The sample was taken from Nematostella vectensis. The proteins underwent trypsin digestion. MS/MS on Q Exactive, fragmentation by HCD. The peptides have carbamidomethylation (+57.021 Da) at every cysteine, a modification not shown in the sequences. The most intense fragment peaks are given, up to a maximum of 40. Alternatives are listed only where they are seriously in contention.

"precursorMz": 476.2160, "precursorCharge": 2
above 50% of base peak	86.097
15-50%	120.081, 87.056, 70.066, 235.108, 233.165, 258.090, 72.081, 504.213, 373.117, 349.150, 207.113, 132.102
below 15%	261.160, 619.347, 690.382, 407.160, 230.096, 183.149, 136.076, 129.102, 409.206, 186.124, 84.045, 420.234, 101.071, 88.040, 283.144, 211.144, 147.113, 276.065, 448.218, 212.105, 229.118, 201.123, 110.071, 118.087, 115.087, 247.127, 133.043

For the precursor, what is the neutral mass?
The neutral mass is 950.417 Da, from (m/z − 1.00728) × 2.

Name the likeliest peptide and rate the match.
SFNVPCDL (confidence 99%)

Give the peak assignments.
{"70.066": "imm P", "72.081": "imm V", "86.097": "imm L/I", "87.056": "imm N", "88.040": "imm D", "120.081": "imm F", "132.102": "y1+", "133.043": "imm C(cam)", "207.113": "a2+", "229.118": "y2-H2O+", "230.096": "int PC-CO", "235.108": "b2+", "247.127": "y2+", "258.090": "int PC", "276.065": "int CD", "349.150": "b3+", "373.117": "int PCD", "407.160": "y3+", "448.218": "b4+", "504.213": "y4+"}

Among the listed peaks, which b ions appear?
b2, b3 and b4.